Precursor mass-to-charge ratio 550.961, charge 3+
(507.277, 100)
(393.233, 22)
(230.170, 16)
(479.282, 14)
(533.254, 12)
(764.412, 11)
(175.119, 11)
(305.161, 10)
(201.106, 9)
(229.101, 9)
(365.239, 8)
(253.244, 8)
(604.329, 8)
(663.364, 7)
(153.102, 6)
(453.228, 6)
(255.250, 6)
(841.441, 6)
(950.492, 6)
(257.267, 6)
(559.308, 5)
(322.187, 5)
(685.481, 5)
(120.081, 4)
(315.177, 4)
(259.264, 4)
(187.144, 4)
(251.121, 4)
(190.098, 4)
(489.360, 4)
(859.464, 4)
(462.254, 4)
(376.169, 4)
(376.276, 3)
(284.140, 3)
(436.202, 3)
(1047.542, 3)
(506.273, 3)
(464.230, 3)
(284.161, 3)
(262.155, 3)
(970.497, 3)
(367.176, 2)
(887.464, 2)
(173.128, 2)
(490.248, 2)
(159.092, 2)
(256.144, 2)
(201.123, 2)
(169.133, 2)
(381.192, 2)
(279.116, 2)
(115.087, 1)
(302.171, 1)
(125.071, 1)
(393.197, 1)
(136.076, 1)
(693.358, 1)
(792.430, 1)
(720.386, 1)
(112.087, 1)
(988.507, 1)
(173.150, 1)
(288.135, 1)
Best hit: (tmt)-YNPPWTIPMFR (confident, 99%)
PTMs: a TMT 6/10/11-plex tag on the N-terminus; Calculated monoisotopic mass: 1649.8591 Da; Cleavages seen: 9 of 10; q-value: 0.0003; Taxon: Pisum sativum; Precursor neutral mass: 1649.861 Da; Order not shown by the fragments: I7-P8
Explained peaks:
mz,ion
507.28,b2
393.23,b1
230.17,intact tag
479.28,a2
533.25,y4-NH3
764.41,y6
175.12,y1
305.16,y2-NH3
201.11,PM-CO internal
229.10,PM internal
365.24,a1
604.33,b3
663.36,y5
453.23,y3
950.49,y7
322.19,y2
120.08,imm. F
251.12,MF-CO internal
859.46,a5
376.17,PMF internal
284.14,PW internal
436.20,y3-NH3
1047.54,y8
970.50,b6-H2O
887.46,b5
490.25,b2-NH3
159.09,imm. W
256.14,PW-CO internal
381.19,PPW internal
279.12,MF internal
136.08,imm. Y
112.09,imm. R-NH3
988.51,b6
288.14,WT internal

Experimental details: Sample origin: Lathyrus oleraceus subsp. oleraceus. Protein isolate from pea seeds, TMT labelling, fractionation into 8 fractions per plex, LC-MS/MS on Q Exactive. The sample: material: seed protein isolate. The protease here was trypsin. Run on Q Exactive.